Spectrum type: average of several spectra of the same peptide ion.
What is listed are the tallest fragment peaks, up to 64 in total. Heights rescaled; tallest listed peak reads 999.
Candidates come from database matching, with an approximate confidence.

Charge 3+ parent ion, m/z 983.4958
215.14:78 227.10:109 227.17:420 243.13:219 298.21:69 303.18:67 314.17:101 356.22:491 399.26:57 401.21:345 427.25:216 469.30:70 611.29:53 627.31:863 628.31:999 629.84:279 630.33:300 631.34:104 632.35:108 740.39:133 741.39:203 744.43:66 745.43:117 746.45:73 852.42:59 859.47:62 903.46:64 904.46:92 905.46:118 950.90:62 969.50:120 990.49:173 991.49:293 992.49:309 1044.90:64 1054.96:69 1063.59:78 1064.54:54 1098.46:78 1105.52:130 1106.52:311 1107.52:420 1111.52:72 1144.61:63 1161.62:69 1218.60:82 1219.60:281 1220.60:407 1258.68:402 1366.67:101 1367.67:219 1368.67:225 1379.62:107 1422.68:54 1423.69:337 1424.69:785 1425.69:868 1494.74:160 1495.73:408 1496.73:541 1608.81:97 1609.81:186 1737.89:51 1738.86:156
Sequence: YQFWHDFLGNAPTIPPVLYGLNETR
Chance of being right: 90%
Elemental formula: C140H198N34O37 | Theoretical neutral mass: 2947.4657 Da | Intensity explained: 9% | Bond coverage: 5 of 24 | From protein: Right origin-binding protein (rob, P0ACI0) | Position in protein: 161-185 | Species: Escherichia coli | Residues the ladder does not order: Y1-A11, P12-I14, P16-V17, Y19-R25
Peaks accounted for: 1258.68 y11+, 992.49 b17++, 629.84 y11++, 1379.62 b11+, 1161.62 y10+, 1144.61 y10-NH3+, 852.42 y7+

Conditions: Sample from Escherichia coli. The experiment used HCD for fragmentation.